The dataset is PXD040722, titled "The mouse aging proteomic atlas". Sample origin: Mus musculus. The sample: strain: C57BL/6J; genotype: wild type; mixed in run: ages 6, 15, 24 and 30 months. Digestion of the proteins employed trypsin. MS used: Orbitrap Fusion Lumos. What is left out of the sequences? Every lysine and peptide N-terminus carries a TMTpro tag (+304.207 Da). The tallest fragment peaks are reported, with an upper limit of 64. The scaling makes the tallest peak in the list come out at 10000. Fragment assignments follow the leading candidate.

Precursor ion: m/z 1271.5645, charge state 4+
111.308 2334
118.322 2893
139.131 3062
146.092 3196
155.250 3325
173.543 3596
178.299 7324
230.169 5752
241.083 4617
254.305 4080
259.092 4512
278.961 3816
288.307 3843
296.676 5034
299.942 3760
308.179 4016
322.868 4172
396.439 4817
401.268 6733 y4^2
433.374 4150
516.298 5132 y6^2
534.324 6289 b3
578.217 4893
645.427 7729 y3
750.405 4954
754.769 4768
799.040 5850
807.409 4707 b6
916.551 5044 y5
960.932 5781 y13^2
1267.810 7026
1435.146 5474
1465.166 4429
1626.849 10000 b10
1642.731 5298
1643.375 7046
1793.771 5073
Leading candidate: SAAGSEKEEEPEEEEEEEEEYDEEEEEEDDDRPPK 0.60; else another sequence or form 0.40